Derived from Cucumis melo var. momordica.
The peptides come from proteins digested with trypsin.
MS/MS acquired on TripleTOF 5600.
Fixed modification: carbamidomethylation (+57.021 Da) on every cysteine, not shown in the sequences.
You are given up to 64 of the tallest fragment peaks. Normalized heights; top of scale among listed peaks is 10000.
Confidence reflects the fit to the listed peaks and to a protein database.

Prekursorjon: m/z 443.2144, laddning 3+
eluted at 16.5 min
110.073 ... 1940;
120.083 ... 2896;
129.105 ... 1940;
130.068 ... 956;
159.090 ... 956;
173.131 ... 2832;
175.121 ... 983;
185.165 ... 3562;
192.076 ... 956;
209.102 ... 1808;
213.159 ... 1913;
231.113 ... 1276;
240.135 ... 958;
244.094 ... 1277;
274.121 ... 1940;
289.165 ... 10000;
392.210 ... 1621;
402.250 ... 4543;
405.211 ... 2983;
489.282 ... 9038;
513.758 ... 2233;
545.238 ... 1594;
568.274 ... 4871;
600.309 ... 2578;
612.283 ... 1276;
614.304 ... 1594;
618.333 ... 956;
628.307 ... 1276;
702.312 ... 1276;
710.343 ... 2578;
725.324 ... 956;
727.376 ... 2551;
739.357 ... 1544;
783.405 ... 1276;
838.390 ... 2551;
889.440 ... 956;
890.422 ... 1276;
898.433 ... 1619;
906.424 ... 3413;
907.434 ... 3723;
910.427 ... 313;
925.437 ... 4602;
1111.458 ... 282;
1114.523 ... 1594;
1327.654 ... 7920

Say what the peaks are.
Imm-W = 159.09, y1 = 175.12, a2 = 274.12, y6 2+ = 392.21, y3 = 405.21, b4 = 545.24, y4 = 568.27, y6 = 783.41, y7 = 898.43

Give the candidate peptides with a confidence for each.
DWKDSKYETR, probability 99%

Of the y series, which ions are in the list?
y1, y3, y4, y6 and y7.

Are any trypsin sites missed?
Cleavage did not occur after K3 and K6; the total is 2.

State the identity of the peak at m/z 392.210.
The peak at m/z 392.210 is the ion y6 2+, which here means the last 6 residues (SKYETR), charge 2+.